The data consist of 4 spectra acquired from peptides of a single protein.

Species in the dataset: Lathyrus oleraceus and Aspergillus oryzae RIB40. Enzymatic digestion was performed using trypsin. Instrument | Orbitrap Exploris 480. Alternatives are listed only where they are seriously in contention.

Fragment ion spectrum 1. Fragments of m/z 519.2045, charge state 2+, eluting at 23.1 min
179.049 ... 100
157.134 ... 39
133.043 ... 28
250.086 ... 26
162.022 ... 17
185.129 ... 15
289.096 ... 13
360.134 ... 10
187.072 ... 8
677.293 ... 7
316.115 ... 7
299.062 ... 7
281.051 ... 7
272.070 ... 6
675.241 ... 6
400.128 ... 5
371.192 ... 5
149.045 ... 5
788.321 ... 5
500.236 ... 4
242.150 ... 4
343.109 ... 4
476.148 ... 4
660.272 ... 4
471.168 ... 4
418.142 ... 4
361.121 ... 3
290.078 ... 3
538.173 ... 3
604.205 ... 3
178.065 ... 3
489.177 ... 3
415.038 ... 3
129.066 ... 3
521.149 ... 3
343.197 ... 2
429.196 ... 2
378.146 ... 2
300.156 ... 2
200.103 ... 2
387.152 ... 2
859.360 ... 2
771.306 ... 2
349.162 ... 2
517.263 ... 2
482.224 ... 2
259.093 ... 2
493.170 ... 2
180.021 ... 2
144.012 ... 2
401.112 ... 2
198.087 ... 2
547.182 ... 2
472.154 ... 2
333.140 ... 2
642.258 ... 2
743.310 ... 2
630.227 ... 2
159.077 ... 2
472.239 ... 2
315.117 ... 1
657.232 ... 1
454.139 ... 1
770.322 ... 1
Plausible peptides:
1) ALGEEC[Carbamidomethyl]QAC[Carbamidomethyl]: 99%
Ion assignments: 179.049 [y1], 157.134 [a2], 133.043 [Imm-C(cam)], 250.086 [y2], 185.129 [b2], 289.096 [int C[Carbamidomethyl]Q], 360.134 [y3-18], 187.072 [int GE], 316.115 [int GEE], 400.128 [int EC[Carbamidomethyl]Q-18], 371.192 [b4], 788.321 [b7], 500.236 [b5], 242.150 [b3], 476.148 [int GEEC[Carbamidomethyl]], 660.272 [b6], 418.142 [int EC[Carbamidomethyl]Q], 361.121 [y3-17], 538.173 [y4], 489.177 [int EC[Carbamidomethyl]QA], 521.149 [y4-17], 343.197 [a4], 429.196 [int LGEE], 378.146 [y3], 300.156 [int LGE], 200.103 [int QA], 859.360 [b8], 771.306 [b7-17], 482.224 [b5-18], 259.093 [int EE], 547.182 [int EEC[Carbamidomethyl]Q], 642.258 [b6-18], 159.077 [int GE-28], 472.239 [a5], 770.322 [b7-18]

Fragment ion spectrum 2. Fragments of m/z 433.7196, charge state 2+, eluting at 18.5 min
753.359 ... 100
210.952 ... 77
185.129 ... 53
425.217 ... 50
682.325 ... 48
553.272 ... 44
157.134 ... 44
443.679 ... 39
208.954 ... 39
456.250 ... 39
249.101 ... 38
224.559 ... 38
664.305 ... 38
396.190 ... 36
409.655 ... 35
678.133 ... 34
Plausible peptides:
1) LAEQYSR: 99%
Ion assignments: 753.359 [y6], 185.129 [b2], 425.217 [y3], 682.325 [y5], 553.272 [y4], 157.134 [a2], 664.305 [y5-18]

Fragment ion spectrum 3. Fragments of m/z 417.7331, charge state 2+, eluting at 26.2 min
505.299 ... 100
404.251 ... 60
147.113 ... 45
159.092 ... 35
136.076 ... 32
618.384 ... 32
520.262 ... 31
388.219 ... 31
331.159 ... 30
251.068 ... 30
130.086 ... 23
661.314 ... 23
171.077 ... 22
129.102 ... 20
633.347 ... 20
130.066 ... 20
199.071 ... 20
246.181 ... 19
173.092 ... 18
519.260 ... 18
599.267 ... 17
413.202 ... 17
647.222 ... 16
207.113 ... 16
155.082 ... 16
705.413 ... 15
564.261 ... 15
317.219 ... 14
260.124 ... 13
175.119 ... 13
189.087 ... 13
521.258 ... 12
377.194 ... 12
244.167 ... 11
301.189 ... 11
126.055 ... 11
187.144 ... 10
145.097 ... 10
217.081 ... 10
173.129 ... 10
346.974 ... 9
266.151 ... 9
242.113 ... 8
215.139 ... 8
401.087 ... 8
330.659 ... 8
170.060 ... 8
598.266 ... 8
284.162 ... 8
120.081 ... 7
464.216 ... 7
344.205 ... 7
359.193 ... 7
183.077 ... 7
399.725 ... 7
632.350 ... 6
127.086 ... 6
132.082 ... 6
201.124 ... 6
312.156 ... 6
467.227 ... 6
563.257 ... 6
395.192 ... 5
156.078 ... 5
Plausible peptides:
1) ESLTSAVK: 99%
Ion assignments: 505.299 [y5], 404.251 [y4], 147.113 [y1], 618.384 [y6], 130.086 [y1-17], 129.102 [y1-18], 199.071 [b2-18], 246.181 [y2], 413.202 [b4-18], 705.413 [y7], 317.219 [y3], 260.124 [int TSA], 189.087 [a2], 217.081 [b2], 242.113 [int TSA-18], 344.205 [y7-18^2+], 359.193 [int TSAV], 312.156 [b3-18]

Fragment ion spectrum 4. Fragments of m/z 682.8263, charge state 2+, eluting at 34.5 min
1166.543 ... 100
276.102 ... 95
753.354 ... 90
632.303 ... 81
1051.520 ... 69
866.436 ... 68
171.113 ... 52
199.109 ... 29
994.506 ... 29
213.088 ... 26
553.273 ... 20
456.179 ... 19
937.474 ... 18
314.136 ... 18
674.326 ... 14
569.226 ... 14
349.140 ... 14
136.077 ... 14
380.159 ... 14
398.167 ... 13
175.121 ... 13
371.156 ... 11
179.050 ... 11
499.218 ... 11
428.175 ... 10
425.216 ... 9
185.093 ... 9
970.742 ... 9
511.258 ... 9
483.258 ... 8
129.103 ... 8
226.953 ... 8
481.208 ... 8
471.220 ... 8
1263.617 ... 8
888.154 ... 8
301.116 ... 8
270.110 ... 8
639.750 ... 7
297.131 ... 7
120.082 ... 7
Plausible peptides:
1) TPDGGALAEQYSR: 99%
Ion assignments: 1166.543 [y11], 753.354 [y6], 632.303 [y12^2+], 1051.520 [y10], 866.436 [y7], 171.113 [a2], 199.109 [b2], 994.506 [y9], 213.088 [int PD], 553.273 [y4], 937.474 [y8], 314.136 [b3], 136.077 [Imm-Y], 398.167 [int PDGGA], 175.121 [y1], 371.156 [b4], 499.218 [b6], 428.175 [b5], 425.216 [y3], 185.093 [int PD-28], 481.208 [b6-18], 471.220 [a6], 1263.617 [y12], 301.116 [int DGGA], 270.110 [int PDG]

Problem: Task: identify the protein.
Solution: glucan 1,4-alpha-glucosidase (AO090003000321, Q2ULP9, Aspergillus oryzae).

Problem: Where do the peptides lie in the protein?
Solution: ALGEECQAC (232-240), ESLTSAVK (398-405), TPDGGALAEQYSR (419-431), LAEQYSR (425-431).

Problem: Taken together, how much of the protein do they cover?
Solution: 30 of its 493 residues (6%).